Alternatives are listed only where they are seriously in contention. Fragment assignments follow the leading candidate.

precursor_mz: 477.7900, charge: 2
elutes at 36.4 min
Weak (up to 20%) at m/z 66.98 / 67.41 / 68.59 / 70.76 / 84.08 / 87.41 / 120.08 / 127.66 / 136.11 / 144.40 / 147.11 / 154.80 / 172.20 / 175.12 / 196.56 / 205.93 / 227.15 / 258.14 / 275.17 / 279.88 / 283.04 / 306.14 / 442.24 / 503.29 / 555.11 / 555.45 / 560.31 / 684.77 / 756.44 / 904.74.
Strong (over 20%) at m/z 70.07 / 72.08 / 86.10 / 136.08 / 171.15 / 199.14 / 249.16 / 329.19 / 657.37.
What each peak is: 175.12 y1 +R, 503.29 y5, 560.31 y6 +G, 657.37 y7 +P, 329.19 y7^2+, 756.44 y8 +V, 199.14 b2 +VV, 171.15 a2, 258.14 int. GTV, 70.07 immonium P, 72.08 immonium V
Rank 1: VVVPGTVGAR
Confidence: 99%
Mods: none | Formula: C42H75N13O12 | Precursor mass error: -0.4 ppm | Species: Sparus aurata | Neutral mass: 953.565 Da | Stretches of unproven order: T6-A9

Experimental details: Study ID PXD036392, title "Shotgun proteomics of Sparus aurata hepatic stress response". The sample was taken from Sparus aurata. Protein digestion was performed with trypsin. Tandem mass spectra were obtained on Q Exactive.